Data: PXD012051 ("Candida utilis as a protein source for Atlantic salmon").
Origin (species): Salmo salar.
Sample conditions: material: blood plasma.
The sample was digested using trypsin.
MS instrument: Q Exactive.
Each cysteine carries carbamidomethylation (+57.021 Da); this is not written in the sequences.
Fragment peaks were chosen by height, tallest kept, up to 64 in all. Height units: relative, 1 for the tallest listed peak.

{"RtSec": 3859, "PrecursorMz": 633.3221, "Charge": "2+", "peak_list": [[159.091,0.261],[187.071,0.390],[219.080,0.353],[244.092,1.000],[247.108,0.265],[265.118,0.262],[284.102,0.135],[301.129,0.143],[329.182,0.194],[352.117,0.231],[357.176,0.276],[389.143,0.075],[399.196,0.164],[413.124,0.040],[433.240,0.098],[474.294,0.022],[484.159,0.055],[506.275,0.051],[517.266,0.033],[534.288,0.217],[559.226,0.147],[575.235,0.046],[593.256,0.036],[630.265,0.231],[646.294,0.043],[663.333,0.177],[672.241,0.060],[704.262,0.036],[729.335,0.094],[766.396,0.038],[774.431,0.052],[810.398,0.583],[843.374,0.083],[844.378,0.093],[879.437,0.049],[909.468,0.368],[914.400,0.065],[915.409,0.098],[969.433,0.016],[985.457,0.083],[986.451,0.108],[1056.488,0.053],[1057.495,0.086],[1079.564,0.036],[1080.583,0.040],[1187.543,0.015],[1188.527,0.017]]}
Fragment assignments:
187.071  b2
244.092  b3
329.182  a4
357.176  b4
433.240  y4
517.266  y5-17
534.288  y5
663.333  y6
810.398  y7
909.468  y8
1079.564  y10
Interpretation: DAGLVFETNTAK, 0.99
Modified residues: none; Formula: C55H88N14O20; Calculated monoisotopic mass: 1264.6299 Da; Precursor mass error: -0.2 ppm; Intensity explained: 48%; Backbone bonds with an ion: 7 of 11; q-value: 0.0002; Order not fixed by the main ion series: D1-A2, N9-K12